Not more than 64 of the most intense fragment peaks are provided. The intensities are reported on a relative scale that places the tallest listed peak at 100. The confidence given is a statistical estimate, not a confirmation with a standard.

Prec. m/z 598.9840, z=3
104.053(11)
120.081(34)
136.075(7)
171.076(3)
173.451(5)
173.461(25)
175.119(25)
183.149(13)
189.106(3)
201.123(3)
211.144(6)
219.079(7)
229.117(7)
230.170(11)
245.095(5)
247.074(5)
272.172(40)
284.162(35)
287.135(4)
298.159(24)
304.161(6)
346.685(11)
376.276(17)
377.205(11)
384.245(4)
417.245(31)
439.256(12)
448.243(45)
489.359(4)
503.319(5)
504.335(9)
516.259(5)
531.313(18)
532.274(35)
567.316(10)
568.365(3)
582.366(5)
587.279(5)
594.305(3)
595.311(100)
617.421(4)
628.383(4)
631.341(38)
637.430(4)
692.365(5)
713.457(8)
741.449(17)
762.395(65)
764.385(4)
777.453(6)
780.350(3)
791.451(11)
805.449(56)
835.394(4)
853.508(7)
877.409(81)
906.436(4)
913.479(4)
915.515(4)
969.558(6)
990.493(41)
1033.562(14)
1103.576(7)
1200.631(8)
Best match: [+229.1629]-M[+15.9949]AFPLLDMVDLER
Assignment confidence: confident, 99%
Lower-ranked matches: -
PTMs: a TMT 6/10/11-plex tag on the N-terminus and oxidation on M1; Formula: C77[13C]4H132N17[15N]O23S2; Calculated monoisotopic mass: 1793.9259 Da; Explained intensity: 66%; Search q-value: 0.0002; Protein: Haloacid dehalogenase-like hydrolase domain-containing 5 (HDHD5, Q9BXW7); Precursor neutral mass: 1793.930 Da; Stretches of unproven order: none
Matched peaks: y1 (175.12); y2 (304.16); y3 (417.25); y4 (532.27); y5 (631.34); y7 (877.41); y8 (990.49); y9 (1103.58); y10 (1200.63); b1 (377.21); b2 (448.24); b3 (595.31); b4 (692.37); b5 (805.45); b7 (1033.56); y2-NH3 (287.14); b2-CH4SO (384.25); b3-CH4SO (531.31); b5-CH4SO (741.45); b7-CH4SO (969.56); a3 (567.32); a5 (777.45); int(PL-CO) (183.15); int(LD-CO) (201.12); int(PL) (211.14); int(DM-CO) (219.08); int(LD) (229.12); int(DM) (247.07); int(PLLD) (439.26); M immonium (104.05); F immonium (120.08); cleaved tag (230.17)

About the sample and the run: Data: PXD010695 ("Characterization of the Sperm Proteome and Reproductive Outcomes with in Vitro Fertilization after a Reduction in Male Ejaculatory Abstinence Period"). Sample source (organism): Homo sapiens. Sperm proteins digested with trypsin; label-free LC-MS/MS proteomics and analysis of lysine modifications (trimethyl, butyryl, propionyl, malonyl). Recorded for this sample: material: sperm from semen; clinical group: normal. Protease: trypsin. The peptide ions were fragmented by HCD; the mass spectrometer was Orbitrap Fusion.